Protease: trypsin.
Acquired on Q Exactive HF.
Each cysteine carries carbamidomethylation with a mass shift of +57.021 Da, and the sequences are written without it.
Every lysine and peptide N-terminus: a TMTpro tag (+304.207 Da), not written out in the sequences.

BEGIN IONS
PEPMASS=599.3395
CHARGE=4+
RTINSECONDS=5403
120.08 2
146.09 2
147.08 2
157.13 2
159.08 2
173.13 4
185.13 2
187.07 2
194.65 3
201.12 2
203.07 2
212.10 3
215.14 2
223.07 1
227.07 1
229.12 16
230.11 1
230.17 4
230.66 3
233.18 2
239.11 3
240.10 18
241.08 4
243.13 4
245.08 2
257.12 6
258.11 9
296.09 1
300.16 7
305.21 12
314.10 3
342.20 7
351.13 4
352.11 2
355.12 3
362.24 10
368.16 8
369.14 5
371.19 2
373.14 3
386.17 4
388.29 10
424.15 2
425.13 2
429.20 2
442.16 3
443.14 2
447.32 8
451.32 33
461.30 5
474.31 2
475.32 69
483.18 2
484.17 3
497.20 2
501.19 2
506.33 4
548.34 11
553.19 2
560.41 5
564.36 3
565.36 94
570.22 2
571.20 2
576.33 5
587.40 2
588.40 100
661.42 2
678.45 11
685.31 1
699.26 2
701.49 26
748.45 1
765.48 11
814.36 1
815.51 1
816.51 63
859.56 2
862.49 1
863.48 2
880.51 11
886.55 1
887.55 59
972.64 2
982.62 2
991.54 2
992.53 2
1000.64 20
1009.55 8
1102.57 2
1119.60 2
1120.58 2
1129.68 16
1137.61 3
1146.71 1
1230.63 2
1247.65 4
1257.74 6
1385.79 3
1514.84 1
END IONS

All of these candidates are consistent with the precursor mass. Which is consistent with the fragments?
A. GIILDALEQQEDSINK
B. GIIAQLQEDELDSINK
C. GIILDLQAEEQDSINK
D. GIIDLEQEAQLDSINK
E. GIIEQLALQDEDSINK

Chosen: A (GIILDALEQQEDSINK). Matching b and y ions: 18 for A, 9 for B, 13 for C, 10 for D and 11 for E.

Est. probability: 0.99
Assignments: 157.13: int(AL-CO) | 159.08: int(DA-CO) | 173.13: int(SI-CO) | 185.13: int(AL) | 187.07: int(DA) | 201.12: int(SI) | 203.07: int(DS) | 215.14: int(LE-CO) | 227.07: int(ED-H2O) | 229.12: int(LD) | 230.11: int(EQ-CO) | 240.10: int(EQ-H2O) | 243.13: int(LE) | 245.08: int(ED) | 257.12: int(QQ) | 258.11: int(EQ) | 300.16: int(LDA) | 305.21: cleaved tag | 342.20: int(ILD) | 355.12: int(QED-H2O) | 362.24: b1 | 368.16: int(EQQ-H2O) | 371.19: int(LEQ) | 373.14: int(QED) | 386.17: int(EQQ) | 429.20: int(DALE) | 447.32: a2 | 451.32: y1 | 475.32: b2 | 501.19: int(QQED) | 548.34: y2-NH3 | 560.41: a3 | 565.36: y2 | 588.40: b3 | 661.42: y3-NH3 | 678.45: y3 | 701.49: b4 | 748.45: y4-NH3 | 765.48: y4 | 816.51: b5 | 859.56: a6 | 862.49: y5-H2O | 863.48: y5-NH3 | 880.51: y5 | 887.55: b6 | 972.64: a7 | 982.62: b7-H2O | 991.54: y6-H2O | 992.53: y6-NH3 | 1000.64: b7 | 1009.55: y6 | 1119.60: y7-H2O | 1120.58: y7-NH3 | 1129.68: b8 | 1137.61: y7 | 1247.65: y8-H2O | 1257.74: b9 | 1385.79: b10 | 1514.84: b11